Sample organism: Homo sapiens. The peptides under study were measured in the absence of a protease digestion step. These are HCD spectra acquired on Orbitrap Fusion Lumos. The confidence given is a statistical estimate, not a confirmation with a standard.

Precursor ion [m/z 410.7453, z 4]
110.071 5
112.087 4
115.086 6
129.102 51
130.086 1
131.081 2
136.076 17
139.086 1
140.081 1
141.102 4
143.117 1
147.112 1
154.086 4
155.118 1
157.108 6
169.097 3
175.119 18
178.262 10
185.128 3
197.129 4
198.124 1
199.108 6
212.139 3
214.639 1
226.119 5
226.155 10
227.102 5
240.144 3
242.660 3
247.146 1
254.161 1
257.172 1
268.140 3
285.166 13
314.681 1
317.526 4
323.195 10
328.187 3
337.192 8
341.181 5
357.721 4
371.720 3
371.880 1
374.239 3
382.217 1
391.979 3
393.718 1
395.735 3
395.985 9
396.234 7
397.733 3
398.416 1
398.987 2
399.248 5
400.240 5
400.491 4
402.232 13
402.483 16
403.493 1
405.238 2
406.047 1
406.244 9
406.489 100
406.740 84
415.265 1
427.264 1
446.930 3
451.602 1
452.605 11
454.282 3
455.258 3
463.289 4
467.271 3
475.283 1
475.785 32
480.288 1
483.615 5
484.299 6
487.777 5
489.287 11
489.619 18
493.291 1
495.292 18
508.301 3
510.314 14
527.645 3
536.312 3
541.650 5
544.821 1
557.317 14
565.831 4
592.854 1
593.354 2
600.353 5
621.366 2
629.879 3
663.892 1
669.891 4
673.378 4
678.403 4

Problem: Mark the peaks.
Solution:
Imm-R-17	112.087
Imm-Y	136.076
int AP-28	141.102
y1-18	157.108
int AP	169.097
y1	175.119
int QP-28	198.124
y3^2	214.639
int QP	226.119
int PK	226.155
b4-17^2	247.146
int PR	254.161
a2	257.172
b2-17	268.140
b2	285.166
b5-18^2	328.187
b5^2	337.192
y6^2	357.721
y12^4	371.720
b3	382.217
p-18^4	406.244
p-17^4	406.489
p-17^4 13C	406.740
y7-17^2	427.264
y11^3	452.605
b7-17^2	455.258
y8-17^2	475.785
y8^2	484.299
b12^3	489.287
b12^3 13C	489.619
b4-17	493.291
y12^3	495.292
b4	510.314
y9-17^2	557.317
y9^2	565.831
y10-17^2	621.366
y10^2	629.879
y11-17^2	669.891
b5	673.378
y11^2	678.403

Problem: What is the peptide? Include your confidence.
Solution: RQPKYPRKSAPRR (very strong, 99%)